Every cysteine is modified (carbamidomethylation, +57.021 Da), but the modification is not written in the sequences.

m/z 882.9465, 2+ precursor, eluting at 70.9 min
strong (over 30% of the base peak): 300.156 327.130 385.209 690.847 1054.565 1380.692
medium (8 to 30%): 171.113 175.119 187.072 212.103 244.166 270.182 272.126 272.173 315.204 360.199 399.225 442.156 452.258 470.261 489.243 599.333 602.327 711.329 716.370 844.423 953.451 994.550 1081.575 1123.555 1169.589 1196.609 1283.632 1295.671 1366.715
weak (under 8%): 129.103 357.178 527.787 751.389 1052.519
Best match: LGVDPNDPIQNLEGGAR [high]
Share of listed intensity explained: 72% | Cleavages seen: 12 of 16 | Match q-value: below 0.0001 | Species: Paracoccus denitrificans | Neutral mass: 1763.878 Da | Residues the ladder does not order: L1-G2, P8-I9, G14-A16
Ion assignments: 175.119: y1 | 360.199: y4 | 489.243: y5 | 602.327: y6 | 716.370: y7 | 844.423: y8 | 1054.565: y10 | 527.787: y10²⁺ | 1169.589: y11 | 1283.632: y12 | 1380.692: y13 | 690.847: y13²⁺ | 171.113: b2 | 270.182: b3 | 385.209: b4 | 711.329: b7 | 187.072: EG internal | 212.103: PN internal | 272.126: GVD internal | 300.156: LEG internal | 327.130: DPN internal | 357.178: NLE internal | 442.156: DPND internal

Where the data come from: Species sampled: Paracoccus denitrificans PD1222. Experimental condition: strain: PD1222; material: cells; time: mid-exponential phase; extract: SDS lysate, tryptic peptides (SP3). Digested with trypsin. Instrument used: Q Exactive.